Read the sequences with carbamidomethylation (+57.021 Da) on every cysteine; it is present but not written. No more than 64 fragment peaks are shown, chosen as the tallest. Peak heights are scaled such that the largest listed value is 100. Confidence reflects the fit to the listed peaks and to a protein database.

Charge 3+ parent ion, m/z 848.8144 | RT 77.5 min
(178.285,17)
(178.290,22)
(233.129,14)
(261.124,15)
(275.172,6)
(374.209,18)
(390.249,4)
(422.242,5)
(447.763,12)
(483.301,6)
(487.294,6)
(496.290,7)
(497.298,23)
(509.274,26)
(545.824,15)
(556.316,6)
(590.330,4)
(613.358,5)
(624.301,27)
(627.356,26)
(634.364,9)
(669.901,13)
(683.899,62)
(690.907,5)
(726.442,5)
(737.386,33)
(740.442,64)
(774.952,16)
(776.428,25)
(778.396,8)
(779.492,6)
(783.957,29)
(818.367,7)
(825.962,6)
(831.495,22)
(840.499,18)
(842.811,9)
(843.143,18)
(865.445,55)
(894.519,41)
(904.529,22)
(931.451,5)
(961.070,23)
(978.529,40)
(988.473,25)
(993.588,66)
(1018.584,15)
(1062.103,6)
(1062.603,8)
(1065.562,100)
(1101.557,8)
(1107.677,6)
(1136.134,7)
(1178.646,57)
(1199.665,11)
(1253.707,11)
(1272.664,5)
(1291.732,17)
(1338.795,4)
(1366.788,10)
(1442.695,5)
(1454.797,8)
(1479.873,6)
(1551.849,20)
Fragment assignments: {"y2": 275.172, "y3": 422.242, "y4": 509.274, "y5": 624.301, "y6": 737.386, "y7": 865.445, "y8": 978.529, "y9": 1065.562, "y10": 1178.646, "y11": 1291.732, "y12": 1454.797, "y13": 1551.849, "y13²⁺": 776.428, "y14²⁺": 825.962, "b7": 779.492, "b7²⁺": 390.249, "b8": 894.519, "b8²⁺": 447.763, "b9": 993.588, "b9²⁺": 497.298, "b10²⁺": 545.824, "b11": 1253.707, "b11²⁺": 627.356, "b12": 1366.788, "b12²⁺": 683.899, "b13": 1479.873, "b13²⁺": 740.442, "b14²⁺": 783.957, "b15²⁺": 840.499, "b16²⁺": 904.529, "b17²⁺": 961.070, "b18²⁺": 1018.584, "b19²⁺": 1062.103, "b21²⁺": 1199.665, "b14-H2O²⁺": 774.952, "b15-H2O²⁺": 831.495, "a12": 1338.795, "parent-H2O³⁺": 842.811, "parent-NH3³⁺": 843.143, "PY-CO internal": 233.129, "PY internal": 261.124, "PYL internal": 374.209, "PYLL internal": 487.294, "b19²⁺+i": 1062.603}
Potential peptides: {"GKRPQVLDVPYLLSIQLDSFQK": "confident"}
PTMs: none
Chemical formula: C117H190N30O33
Explained intensity: 85%
Bonds covered: 15 of 21
Taxon: Escherichia coli

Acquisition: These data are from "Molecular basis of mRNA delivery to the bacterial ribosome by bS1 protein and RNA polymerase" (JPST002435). Species: Escherichia coli. Sample conditions: fraction: peptide SEC fraction 8. Peptides were generated by digestion with trypsin. For these measurements the instrument was Orbitrap Fusion Lumos and fragmentation was done by HCD.